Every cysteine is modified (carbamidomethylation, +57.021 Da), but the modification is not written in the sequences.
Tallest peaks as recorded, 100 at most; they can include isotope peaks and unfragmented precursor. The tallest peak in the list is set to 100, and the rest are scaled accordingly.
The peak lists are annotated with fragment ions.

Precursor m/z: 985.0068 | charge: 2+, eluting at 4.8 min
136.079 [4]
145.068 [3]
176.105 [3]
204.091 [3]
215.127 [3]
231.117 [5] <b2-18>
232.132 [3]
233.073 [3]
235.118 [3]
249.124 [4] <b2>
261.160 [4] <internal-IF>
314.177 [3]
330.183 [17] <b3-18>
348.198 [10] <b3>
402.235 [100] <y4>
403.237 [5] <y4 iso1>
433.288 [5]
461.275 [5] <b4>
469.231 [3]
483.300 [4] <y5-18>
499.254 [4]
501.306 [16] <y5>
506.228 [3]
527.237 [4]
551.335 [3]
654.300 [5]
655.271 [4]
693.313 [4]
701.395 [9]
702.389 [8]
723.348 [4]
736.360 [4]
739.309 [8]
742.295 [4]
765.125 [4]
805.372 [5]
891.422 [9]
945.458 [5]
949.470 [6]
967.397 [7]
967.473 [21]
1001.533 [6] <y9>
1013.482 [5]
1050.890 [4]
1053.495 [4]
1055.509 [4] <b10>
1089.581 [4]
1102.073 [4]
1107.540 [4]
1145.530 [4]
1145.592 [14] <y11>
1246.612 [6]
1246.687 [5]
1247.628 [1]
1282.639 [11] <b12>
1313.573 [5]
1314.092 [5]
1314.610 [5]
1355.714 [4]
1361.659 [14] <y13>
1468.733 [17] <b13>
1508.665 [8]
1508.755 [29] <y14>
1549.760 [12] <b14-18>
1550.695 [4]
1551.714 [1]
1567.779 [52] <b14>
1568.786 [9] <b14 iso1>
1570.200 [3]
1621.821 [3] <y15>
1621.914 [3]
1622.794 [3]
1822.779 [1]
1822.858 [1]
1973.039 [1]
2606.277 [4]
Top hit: FTVIFDTGSSNLWVPSAK, firm, 99%
PTMs: none
Elemental formula: C92H137N21O27
Precursor error: -0.1 ppm
Bond coverage: 10 of 17
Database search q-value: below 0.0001
Measured neutral mass: 1967.999 Da
Stretches of unproven order: F1-T2, D6-T7, G8-S9, N11-L12, P15-K18

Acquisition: Sample conditions: organism: Hordeum vulgare; strain: Golden Promise; material: embryo; extract: phosphopeptide enrichment (HAMMOC, titania). Digested with trypsin. Instrument = TripleTOF 5600.